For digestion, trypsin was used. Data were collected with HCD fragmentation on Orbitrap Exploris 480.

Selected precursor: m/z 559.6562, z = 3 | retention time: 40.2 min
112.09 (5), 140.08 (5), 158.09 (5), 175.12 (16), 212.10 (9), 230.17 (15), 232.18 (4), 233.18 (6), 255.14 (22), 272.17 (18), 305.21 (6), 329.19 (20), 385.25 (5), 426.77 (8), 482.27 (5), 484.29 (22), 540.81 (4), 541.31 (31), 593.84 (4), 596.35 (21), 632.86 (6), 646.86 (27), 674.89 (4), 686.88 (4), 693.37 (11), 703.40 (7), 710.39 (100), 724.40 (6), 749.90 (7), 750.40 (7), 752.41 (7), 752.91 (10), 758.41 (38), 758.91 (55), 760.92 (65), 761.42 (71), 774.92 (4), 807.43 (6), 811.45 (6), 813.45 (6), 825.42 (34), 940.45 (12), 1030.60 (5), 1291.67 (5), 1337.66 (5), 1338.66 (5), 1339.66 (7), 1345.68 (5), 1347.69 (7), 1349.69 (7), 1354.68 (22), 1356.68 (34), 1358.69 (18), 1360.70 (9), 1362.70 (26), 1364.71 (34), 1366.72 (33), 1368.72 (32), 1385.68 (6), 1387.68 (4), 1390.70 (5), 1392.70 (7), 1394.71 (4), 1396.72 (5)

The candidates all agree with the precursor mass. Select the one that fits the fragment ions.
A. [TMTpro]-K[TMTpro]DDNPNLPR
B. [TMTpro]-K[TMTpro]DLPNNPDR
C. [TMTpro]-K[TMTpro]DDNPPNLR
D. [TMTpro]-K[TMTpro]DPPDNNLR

Answer: A
Per candidate, the matched b and y ions number 12 for A, 4 for B, 8 for C and 4 for D.

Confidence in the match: 99%
Fragment assignments:
112.09 immonium R-NH3
158.09 y1-NH3
175.12 y1
255.14 y2-NH3
272.17 y2
305.21 tag ion
385.25 y3
426.77 b2++
482.27 y4-NH3
484.29 b3++
541.31 b4++
596.35 y5
646.86 b6++
693.37 y6-NH3
703.40 b7++
710.39 y6
825.42 y7
940.45 y8